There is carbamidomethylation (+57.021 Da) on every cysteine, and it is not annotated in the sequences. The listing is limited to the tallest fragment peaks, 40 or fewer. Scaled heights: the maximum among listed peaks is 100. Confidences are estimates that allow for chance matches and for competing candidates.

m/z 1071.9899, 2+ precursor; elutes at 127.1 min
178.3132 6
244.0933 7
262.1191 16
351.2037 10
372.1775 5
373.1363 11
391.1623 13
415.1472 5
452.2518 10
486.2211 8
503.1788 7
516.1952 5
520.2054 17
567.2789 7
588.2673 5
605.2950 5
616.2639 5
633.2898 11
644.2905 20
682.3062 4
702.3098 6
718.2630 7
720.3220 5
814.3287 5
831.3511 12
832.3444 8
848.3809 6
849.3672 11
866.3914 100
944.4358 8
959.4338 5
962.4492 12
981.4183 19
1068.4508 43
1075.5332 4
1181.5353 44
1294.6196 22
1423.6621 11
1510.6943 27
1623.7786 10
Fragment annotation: y8 (866.39), y11 (1181.54), y10 (1068.45), y14 (1510.69), y12 (1294.62), int PSDDTK (644.29), y9 (981.42), b4 (520.21), b2 (262.12), b3 (391.16), b8 (962.45), b7-H2O (831.35), b7 (849.37), b5 (633.29), y13 (1423.66), int NEE (373.14), y3 (351.20), y4 (452.25), y15 (1623.78), b8-H2O (944.44), b7-NH3 (832.34), int NEEL (486.22), int NE (244.09), b4-NH3 (503.18), y5 (567.28), b6-H2O (702.31), y8-H2O (848.38), b6 (720.32), a5 (605.30), int DPSD (415.15), b5-NH3 (616.26), int PSDDT (516.20), int EEL (372.18), b9 (1075.53), y6 (682.31)
Match: FNEELSEILSDPSDDTKGF
Confidence in the match: 0.99
Not ruled out: -
Calculated monoisotopic mass: 2141.9641 Da | Explained intensity: 95% | Bonds covered: 14 of 18 | Protein: Desmoplakin (DSP, P15924) | Observed mass: 2141.965 Da | Residues the ladder does not order: F1-N2, P12-S13, K17-F19

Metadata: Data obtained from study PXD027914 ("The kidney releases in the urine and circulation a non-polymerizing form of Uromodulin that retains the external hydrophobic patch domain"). This one is from Homo sapiens. The proteins were cleaved with chymotrypsin. Fragmented using HCD.